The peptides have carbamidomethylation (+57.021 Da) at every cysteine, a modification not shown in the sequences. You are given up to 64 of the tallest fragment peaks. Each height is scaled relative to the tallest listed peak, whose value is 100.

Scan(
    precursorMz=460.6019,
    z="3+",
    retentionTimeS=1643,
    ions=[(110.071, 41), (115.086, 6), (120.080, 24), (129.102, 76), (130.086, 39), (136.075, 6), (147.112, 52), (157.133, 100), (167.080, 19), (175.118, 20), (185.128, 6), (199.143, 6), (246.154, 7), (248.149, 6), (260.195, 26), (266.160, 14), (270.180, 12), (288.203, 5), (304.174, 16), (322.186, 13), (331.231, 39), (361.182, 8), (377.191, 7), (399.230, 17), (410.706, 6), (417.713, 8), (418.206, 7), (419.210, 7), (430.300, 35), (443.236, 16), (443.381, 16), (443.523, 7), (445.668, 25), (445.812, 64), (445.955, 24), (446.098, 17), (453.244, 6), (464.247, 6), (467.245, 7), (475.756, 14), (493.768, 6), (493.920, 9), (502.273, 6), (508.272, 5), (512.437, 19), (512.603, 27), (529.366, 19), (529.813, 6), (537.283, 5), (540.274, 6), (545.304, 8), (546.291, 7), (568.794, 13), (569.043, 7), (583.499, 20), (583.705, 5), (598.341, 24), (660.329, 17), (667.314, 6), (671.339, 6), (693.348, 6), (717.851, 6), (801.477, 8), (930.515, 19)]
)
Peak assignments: immonium H = 110.071 | y1-H2O = 129.102 | y1-NH3 = 130.086 | y1 = 147.112 | a2 = 157.133 | b2 = 185.128 | internal-VV = 199.143 | y2 = 260.195 | internal-HK = 266.160 | internal-VVA = 270.180 | b3-H2O = 304.174 | b3 = 322.186 | y3 = 331.231 | y11+++ = 399.230 | b8-NH3++ = 417.713 | y4 = 430.300 | b9-NH3++ = 467.245 | b9++ = 475.756 | y5 = 529.366 | y10++ = 529.813 | y11++ = 598.341 | y8 = 801.477 | y9 = 930.515
Leading candidate: AIHKESGQVVAIK
Reliability: almost certain
Theoretical neutral mass: 1378.7932 Da
Precursor error: -6.8 ppm
Share of listed intensity explained: 55%
Protein: Serine/threonine-protein kinase 3 (STK3, Q13188)
Location: 44-56
Measured neutral mass: 1378.784 Da
Order taken from the database: A1-I2, S6-Q8

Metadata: Material from Homo sapiens was analysed. For digestion, trypsin was used. The fragmentation method was HCD.